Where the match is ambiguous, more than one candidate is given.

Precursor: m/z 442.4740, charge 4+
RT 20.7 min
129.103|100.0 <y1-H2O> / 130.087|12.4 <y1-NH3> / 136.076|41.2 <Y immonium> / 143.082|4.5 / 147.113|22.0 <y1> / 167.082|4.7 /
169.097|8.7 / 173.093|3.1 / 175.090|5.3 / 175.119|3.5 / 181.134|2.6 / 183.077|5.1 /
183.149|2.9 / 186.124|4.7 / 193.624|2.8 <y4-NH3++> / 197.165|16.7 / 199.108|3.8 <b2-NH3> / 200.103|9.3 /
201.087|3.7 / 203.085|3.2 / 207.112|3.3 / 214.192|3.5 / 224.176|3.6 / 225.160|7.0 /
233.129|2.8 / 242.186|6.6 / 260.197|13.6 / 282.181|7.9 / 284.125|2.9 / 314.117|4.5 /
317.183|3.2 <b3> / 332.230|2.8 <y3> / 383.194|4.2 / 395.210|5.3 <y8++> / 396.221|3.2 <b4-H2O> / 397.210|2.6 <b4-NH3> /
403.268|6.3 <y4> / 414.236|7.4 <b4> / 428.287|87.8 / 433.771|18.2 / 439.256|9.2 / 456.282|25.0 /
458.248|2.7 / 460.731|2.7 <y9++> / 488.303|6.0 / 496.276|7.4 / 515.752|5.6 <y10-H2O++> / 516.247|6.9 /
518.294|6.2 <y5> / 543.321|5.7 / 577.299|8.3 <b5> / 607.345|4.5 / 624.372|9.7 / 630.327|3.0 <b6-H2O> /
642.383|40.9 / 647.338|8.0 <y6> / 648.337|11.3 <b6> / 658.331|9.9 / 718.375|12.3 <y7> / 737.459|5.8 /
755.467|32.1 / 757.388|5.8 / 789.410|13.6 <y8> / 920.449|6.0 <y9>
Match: KSTPYAAQMAAEDAGKK
Estimated confidence: 0.99
Elemental formula: C75H123N21O26S; Calculated mass: 1765.8669 Da; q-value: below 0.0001; Organism: Paracoccus denitrificans; Measured neutral mass: 1765.867 Da
Looks chimeric with: KIVDPAIK/2 at m/z 442.28, with 242.186 (b2) | 260.197 (y2) | 428.287 (y4) | 456.282 (b4) | 624.372 (b6) | 642.383 (y6) | 737.459 (b7) | 755.467 (y7)

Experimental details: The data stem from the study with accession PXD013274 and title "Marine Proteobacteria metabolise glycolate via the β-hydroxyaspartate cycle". The sample was prepared from Paracoccus denitrificans PD1222. Experimental condition: strain: PD1222; material: cells; time: mid-exponential phase; extract: SDS lysate, tryptic peptides (SP3). Digestion of the proteins employed trypsin. Spectra from Q Exactive.